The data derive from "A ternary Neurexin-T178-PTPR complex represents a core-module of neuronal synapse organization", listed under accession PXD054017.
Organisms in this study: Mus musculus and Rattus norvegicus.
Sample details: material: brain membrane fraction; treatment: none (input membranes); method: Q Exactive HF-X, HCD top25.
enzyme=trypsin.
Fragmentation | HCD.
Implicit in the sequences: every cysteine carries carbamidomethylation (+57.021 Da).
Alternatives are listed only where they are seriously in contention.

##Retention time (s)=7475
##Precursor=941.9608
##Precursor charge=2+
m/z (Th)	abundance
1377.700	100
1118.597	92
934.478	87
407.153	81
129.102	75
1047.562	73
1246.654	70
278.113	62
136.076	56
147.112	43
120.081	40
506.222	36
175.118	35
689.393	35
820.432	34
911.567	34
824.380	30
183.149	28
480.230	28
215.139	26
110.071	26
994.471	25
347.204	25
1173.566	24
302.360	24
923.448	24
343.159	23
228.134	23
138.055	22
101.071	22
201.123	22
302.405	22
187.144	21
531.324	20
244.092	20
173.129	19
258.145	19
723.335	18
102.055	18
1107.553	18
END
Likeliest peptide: YNEVMQALNMSAALTAR (almost certain, 99%)
Molecular formula: C79H131N23O26S2; Monoisotopic mass: 1881.9077 Da; Matched intensity: 64%; Backbone bonds with an ion: 12 of 16; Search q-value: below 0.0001; Precursor neutral mass: 1881.907 Da
Fragment annotation: Imm-Q = 101.071 | Imm-E = 102.055 | Imm-Y = 136.076 | y1 = 175.118 | internal LT-CO = 187.144 | internal LT = 215.139 | internal LN = 228.134 | internal NE = 244.092 | b2 = 278.113 | internal NEV = 343.159 | y3 = 347.204 | b3 = 407.153 | b4 = 506.222 | y5 = 531.324 | y7 = 689.393 | y8 = 820.432 | y9 = 934.478 | y10 = 1047.562 | y11 = 1118.597 | y12 = 1246.654 | y13 = 1377.700